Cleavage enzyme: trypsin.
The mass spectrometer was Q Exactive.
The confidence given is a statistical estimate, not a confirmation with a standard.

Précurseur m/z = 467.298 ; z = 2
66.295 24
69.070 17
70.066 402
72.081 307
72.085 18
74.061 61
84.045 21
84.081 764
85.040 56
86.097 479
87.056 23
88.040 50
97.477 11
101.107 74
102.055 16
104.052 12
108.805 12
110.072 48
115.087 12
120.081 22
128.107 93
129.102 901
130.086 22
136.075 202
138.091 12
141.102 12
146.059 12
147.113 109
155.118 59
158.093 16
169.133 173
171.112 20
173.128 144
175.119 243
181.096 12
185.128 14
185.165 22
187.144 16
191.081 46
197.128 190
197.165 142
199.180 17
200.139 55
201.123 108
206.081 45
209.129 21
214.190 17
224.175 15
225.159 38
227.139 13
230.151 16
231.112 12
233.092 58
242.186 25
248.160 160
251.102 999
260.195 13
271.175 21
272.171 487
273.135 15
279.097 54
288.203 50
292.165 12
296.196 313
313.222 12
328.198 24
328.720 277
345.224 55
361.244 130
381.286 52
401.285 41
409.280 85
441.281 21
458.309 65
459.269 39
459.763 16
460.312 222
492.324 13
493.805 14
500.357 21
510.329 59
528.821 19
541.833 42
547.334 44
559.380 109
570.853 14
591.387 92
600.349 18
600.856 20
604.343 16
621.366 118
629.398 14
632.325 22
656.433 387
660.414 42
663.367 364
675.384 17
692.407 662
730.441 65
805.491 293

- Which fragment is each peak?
  y1 at 175.12; y2 at 288.20; y3 at 345.22; y4 at 458.31; y5 at 621.37; y6 at 692.41; y7 at 805.49; b2 at 242.19; b3 at 313.22; y1-17 at 158.09; y2-17 at 271.18; y3-17 at 328.20; y4-17 at 441.28; y5-17 at 604.34; y6-17 at 675.38; b2-18 at 224.18; b2-17 at 225.16; b3-17 at 296.20; a1 at 101.11; a2 at 214.19; immonium K-17 at 84.08; immonium L/I at 86.10; immonium Y at 136.08

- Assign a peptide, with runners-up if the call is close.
  KIAYIGLR
How sure: 99%
Another precursor seems to contribute: DYPVVITK (2+), giving y1 at 147.11; y2 at 248.16; b2 at 279.10; y3 at 361.24; y4 at 460.31; y5 at 559.38; y6 at 656.43